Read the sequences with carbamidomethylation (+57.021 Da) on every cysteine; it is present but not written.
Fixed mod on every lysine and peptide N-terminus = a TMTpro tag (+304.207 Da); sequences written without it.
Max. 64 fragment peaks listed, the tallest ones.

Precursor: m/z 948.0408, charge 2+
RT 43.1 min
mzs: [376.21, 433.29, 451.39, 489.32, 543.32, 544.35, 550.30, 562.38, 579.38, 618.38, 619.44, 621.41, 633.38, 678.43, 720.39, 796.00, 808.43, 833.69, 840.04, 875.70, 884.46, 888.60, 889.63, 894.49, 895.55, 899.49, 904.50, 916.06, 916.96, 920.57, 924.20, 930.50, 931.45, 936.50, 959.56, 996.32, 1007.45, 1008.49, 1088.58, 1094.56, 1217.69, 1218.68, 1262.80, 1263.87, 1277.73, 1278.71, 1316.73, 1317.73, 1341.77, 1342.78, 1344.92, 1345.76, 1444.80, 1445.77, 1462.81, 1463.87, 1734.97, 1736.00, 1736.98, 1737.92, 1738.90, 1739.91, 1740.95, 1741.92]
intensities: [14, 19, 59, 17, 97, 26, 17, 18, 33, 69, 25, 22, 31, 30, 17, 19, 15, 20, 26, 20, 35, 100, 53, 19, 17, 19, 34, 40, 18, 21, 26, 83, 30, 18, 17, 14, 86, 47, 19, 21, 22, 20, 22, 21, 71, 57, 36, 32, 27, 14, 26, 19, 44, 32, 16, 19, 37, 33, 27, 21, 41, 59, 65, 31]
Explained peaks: y1 +K (451.39) | y2 +Q (579.38) | y3 +V (678.43) | y5 +PL (888.60) | y6 +A (959.56) | y7 +E (1088.58) | y9 +SS (1262.80) | y11 +AE (1462.81) | b1 +Q (433.29) | b3 +AE (633.38) | b4 +S (720.39) | b6 +SE (936.50) | b7 +A (1007.45) | b9 +PL (1217.69) | b10 +V (1316.73) | b11 +Q (1444.80) | y2-NH3 (562.38) | y5 iso1 (889.63) | b7 iso1 (1008.49) | b9 iso1 (1218.68) | y9 iso1 (1263.87) | b10 iso1 (1317.73) | b11 iso1 (1445.77)
Candidate sequences:
#1 QAESSEAPLVQK, almost certain
Modifications: only the fixed ones | Chemical formula: C70[13C]14H141N17[15N]4O27 | Precursor error: +0.7 ppm | Backbone bonds with an ion: 9 of 11 | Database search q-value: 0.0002 | Protein's organism: Homo sapiens | Measured neutral mass: 1894.067 Da

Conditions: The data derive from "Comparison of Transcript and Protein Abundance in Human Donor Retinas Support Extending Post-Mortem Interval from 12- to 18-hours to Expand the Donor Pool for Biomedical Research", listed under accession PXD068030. This one is from Homo sapiens. The protease here was trypsin. Fragment spectra were generated by CID and measured on Orbitrap Eclipse. Fragment masses are of low resolution, good to about 0.5 m/z.